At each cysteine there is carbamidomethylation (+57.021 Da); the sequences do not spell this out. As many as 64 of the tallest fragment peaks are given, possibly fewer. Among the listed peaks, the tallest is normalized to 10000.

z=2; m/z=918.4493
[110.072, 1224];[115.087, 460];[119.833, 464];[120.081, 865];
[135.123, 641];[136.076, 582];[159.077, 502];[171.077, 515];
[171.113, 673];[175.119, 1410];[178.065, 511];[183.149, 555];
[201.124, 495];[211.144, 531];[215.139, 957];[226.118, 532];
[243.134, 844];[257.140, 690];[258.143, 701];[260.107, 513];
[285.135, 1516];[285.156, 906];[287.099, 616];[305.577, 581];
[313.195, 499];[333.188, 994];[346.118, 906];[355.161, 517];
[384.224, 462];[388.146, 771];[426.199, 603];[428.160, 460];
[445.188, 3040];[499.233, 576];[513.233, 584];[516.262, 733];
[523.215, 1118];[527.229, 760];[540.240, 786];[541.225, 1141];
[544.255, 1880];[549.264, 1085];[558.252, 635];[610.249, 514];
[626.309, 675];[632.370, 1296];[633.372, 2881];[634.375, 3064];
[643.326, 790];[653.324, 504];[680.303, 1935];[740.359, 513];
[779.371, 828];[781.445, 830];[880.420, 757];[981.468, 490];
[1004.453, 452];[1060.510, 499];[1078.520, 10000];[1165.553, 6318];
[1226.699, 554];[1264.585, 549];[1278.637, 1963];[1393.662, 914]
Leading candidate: LGTGNDLSPTTVMSEGTR - 0.99
Elemental formula: C74H126N22O30S
Calculated mass: 1834.8731 Da
Backbone bonds with an ion: 12 of 17
Protein: Flavin reductase (NADPH) (Blvrb, Q923D2)
Location: 75-92
Observed mass: 1834.884 Da
Termini: one end was not made by the enzyme
Order not fixed by the main ion series: L1-G2, T3-N5, S14-E15, G16-T17
Fragment ions:
ion	m/z
y10	1078.520
y11	1165.553
y12	1278.637
y6	680.303
y1	175.119
b6-NH3	541.225
y5	549.264
y3	333.188
y13	1393.662
y7	779.371
b6-H2O	540.240
TGND internal	388.146
y8	880.420
b2	171.113
b6	558.252
GND internal	287.099
b5-NH3	426.199
b8-H2O	740.359
b7-H2O	653.324
GT internal	159.077
y10-H2O	1060.510
LS internal	201.124
y9	981.468

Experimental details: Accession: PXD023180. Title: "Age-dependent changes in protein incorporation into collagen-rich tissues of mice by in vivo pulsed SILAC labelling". Sample species: Mus musculus. Experimental condition: treatment: pulsed SILAC heavy lysine diet. Proteins were proteolysed with trypsin. Fragmentation = HCD.